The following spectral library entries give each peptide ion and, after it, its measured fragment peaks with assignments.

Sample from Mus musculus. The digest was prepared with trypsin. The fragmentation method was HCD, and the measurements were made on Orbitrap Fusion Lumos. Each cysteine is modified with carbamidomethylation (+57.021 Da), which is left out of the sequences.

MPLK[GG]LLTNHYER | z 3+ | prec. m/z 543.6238
175.118: 14.6 y1 / 183.149: 9.3 / 185.164: 18.1 / 213.159: 13.5 / 302.645: 11.0 y4^2
342.184: 8.2 b3 / 410.190: 7.7 y6^2 / 453.280: 10.1 PLK[GG] internal / 467.224: 27.6 y3 / 469.313: 7.6 LK[GG]L internal
480.936: 9.2 / 494.271: 20.7 / 499.943: 100.0 y11^3 / 523.272: 12.7 y8^2 / 534.783: 8.2
566.365: 7.8 PLK[GG]L internal / 568.303: 7.4 / 603.808: 7.3 / 604.287: 24.2 y4 / 627.315: 8.3
629.678: 16.1 / 631.384: 12.9 / 644.345: 35.2 y9^2 / 653.356: 7.7 / 660.349: 7.3
663.356: 9.7 b10^2 / 679.445: 7.3 PLK[GG]LL internal / 692.377: 8.3 y10-NH3^2 / 700.884: 31.9 y10^2 / 718.327: 17.7 y5
732.431: 7.9 / 740.897: 14.7 y11-NH3^2 / 749.409: 80.1 y11^2 / 749.538: 7.7 / 809.418: 10.1
810.423: 10.5 / 819.371: 27.9 y6 / 932.456: 25.1 y7 / 957.482: 15.5 / 1045.540: 28.7 y8
Chance of being right: 99%

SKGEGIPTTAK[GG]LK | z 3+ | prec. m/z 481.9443
129.102: 66.8 y1-H2O / 147.112: 15.4 y1 / 159.113: 13.4 / 171.112: 19.9 GI internal / 199.107: 17.8 b2-NH3
216.134: 23.0 b2 / 244.093: 20.6 GEG internal / 260.197: 11.6 y2 / 270.120: 9.9 / 272.658: 26.7
282.143: 10.5 / 329.182: 31.8 / 357.177: 23.7 GEGI internal / 367.216: 9.9 / 418.752: 18.0
436.764: 71.6 y7^2 / 459.219: 36.7 b5 / 470.267: 14.1 / 475.940: 12.2 p-H2O^3 / 485.270: 12.8
502.333: 31.9 y3 / 513.263: 16.4 / 544.308: 29.0 a6 / 554.292: 19.9 b6-H2O / 572.306: 100.0 b6
573.283: 16.5 / 573.374: 46.6 y4 / 579.286: 12.6 / 580.291: 22.2 / 674.417: 91.9 y5
692.371: 15.3 / 693.376: 42.7 / 732.426: 21.6 / 733.425: 52.1 / 775.469: 54.7 y6
785.453: 47.1 / 832.487: 11.0 / 836.498: 17.0 / 854.507: 40.8 y7-H2O / 872.523: 34.3 y7
Chance of being right: 99%

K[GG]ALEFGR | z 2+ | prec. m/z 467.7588
110.071: 18.4 / 120.081: 10.2 immonium F / 129.102: 20.8 / 141.101: 24.3 / 147.113: 10.5
175.118: 11.2 y1 / 184.073: 7.9 / 185.164: 8.2 / 232.140: 11.5 y2 / 240.133: 9.5
314.183: 12.7 b2 / 379.208: 37.9 y3 / 410.737: 17.2 / 427.266: 9.3 b3 / 439.248: 41.0
460.251: 9.0 / 508.251: 41.0 y4 / 621.333: 100.0 y5 / 692.370: 64.6 y6 / 820.470: 13.6
Chance of being right: 99%